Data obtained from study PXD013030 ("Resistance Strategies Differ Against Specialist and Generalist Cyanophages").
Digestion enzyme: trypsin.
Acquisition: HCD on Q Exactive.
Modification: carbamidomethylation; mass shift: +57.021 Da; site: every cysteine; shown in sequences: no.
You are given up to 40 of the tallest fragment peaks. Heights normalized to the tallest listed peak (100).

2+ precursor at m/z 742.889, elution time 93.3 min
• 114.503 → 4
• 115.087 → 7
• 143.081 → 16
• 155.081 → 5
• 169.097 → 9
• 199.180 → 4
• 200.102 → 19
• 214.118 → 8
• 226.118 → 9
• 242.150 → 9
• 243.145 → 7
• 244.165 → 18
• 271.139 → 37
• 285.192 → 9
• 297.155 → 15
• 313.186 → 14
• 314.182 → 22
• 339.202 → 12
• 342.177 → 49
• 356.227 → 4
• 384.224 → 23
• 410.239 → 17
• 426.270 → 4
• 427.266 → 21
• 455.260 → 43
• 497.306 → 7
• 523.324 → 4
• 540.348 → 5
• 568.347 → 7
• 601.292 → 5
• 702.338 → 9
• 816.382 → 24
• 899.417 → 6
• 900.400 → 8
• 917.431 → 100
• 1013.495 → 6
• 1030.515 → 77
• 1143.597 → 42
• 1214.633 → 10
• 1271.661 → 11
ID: AAAGALITNTNS(+27.99)QPK
Match confidence: 85%
Also possible: none
Modifications: formylation on S12
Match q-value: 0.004
Stretches of unproven order: N11-Q13, P14-K15
Fragment assignments: 244.165 y2; 601.292 y5; 702.338 y6; 816.382 y7; 917.431 y8; 1030.515 y9; 1143.597 y10; 1214.633 y11; 1271.661 y12; 143.081 b2; 214.118 b3; 271.139 b4; 342.177 b5; 455.260 b6; 568.347 b7; 899.417 y8-H2O; 900.400 y8-NH3; 1013.495 y9-NH3; 115.087 a2; 243.145 a4; 314.182 a5; 427.266 a6; 540.348 a7; 200.102 int(AAG); 226.118 int(QP); 242.150 int(GAL); 313.186 int(AGAL)